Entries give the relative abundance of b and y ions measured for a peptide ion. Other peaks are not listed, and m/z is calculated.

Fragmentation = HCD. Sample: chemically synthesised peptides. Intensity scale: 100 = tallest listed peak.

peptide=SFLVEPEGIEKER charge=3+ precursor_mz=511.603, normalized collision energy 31
175.12,6 [y1]
235.11,41 [b2]
304.16,2 [y2]
348.19,10 [b3]
366.21,5 [y6++]
430.73,3 [y7++]
432.26,4 [y3]
479.25,100 [y8++]
543.77,18 [y9++]
561.30,9 [y4]
593.31,21 [y10++]
649.85,30 [y11++]
674.38,2 [y5]
731.40,11 [y6]
860.45,5 [y7]
957.50,35 [y8]
1086.54,8 [y9]

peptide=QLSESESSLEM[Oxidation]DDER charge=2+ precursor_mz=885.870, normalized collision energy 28
175.12,14 [y1]
242.15,48 [b2]
304.16,61 [y2]
329.18,20 [b3]
419.19,23 [y3]
458.22,10 [b4]
534.22,21 [y4]
545.26,6 [b5]
549.22,2 [y9++]
657.26,14 [y11++]
674.30,6 [b6]
681.25,38 [y5]
761.33,3 [b7]
765.30,1 [y13++]
810.29,63 [y6]
821.84,1 [y14++]
848.36,1 [b8]
923.38,39 [y7]
961.45,1 [b9]
1010.41,59 [y8]
1097.44,100 [y9]
1226.48,39 [y10]
1313.52,61 [y11]
1442.56,25 [y12]
1529.59,77 [y13]
1642.67,4 [y14]

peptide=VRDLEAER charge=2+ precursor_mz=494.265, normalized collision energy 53
175.12,100 [y1]
256.18,11 [b2]
304.16,5 [y2]
371.20,54 [b3]
375.20,17 [y3]
484.29,13 [b4]
504.24,6 [y4]
613.33,20 [b5]
617.33,10 [y5]
684.37,2 [b6]
732.35,3 [y6]

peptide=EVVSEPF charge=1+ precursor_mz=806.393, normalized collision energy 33
166.09,9 [y1]
229.12,38 [b2]
263.14,100 [y2]
328.19,14 [b3]
415.22,5 [b4]
544.26,3 [b5]

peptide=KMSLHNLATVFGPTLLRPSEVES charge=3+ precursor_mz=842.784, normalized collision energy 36
106.05,53 [y1]
235.09,18 [y2]
356.18,45 [b6++]
412.73,40 [b7++]
448.24,64 [b8++]
458.74,5 [y8++]
460.26,11 [b4]
498.77,100 [b9++]
548.30,51 [b10++]
597.32,45 [b5]
614.33,13 [y11++]
621.84,7 [b11++]
647.29,22 [y6]
650.35,15 [b12++]
698.87,5 [b13++]
711.36,31 [b6]
803.39,47 [y7]
805.94,9 [b15++]
824.44,35 [b7]
895.48,42 [b8]
916.47,73 [y8]
940.53,20 [b17++]
996.53,42 [b9]
1029.56,33 [y9]
1095.60,58 [b10]
1097.10,36 [b20++]
1130.61,33 [y10]
1146.63,13 [b21++]
1227.66,75 [y11]
1242.67,20 [b11]
1284.68,87 [y12]
1299.69,24 [b12]
1431.75,25 [y13]

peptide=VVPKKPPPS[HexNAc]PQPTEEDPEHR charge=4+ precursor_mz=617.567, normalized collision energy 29
156.59,2 [y2++]
175.12,5 [y1]
199.14,59 [b2]
269.64,49 [y4++]
312.18,19 [y2]
327.15,11 [y5++]
441.22,4 [y3]
445.54,4 [y11+++]
456.20,5 [y7++]
538.27,100 [y4]
552.39,9 [b5]
555.25,56 [y9++]
653.30,17 [y5]
667.80,32 [y11++]
679.89,8 [b11++]
757.04,10 [y18+++]
782.34,18 [y6]
911.39,17 [y7]
1012.43,3 [y8]
1109.49,54 [y9]

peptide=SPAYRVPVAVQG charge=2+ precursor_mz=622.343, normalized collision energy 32
185.09,7 [b2]
204.10,31 [y2]
256.13,5 [b3]
303.17,7 [y3]
337.68,4 [b6++]
386.21,11 [b7++]
419.19,1 [b4]
435.75,13 [b8++]
471.26,29 [b9++]
520.80,6 [b10++]
570.32,3 [y6]
575.29,13 [b5]
584.83,2 [b11++]
674.36,16 [b6]
825.49,3 [y8]
870.48,28 [b8]
941.52,100 [b9]
988.56,4 [y9]
1040.59,62 [b10]
1059.59,7 [y10]

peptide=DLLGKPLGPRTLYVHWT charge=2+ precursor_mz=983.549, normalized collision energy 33
229.12,78 [b2]
306.14,22 [y2]
342.20,25 [b3]
399.22,9 [b4]
443.20,49 [y3]
542.27,5 [y4]
624.37,5 [b6]
631.39,5 [b12++]
712.92,17 [b13++]
720.39,4 [y12++]
762.45,21 [b14++]
794.48,3 [b8]
812.95,6 [y14++]
830.98,100 [b15++]
869.49,5 [y15++]
924.02,29 [b16++]
926.04,6 [y16++]
1148.68,4 [b11]
1172.62,5 [y9]
1229.64,8 [y10]
1261.76,5 [b12]
1424.83,7 [b13]
1439.78,50 [y12]
1523.89,22 [b14]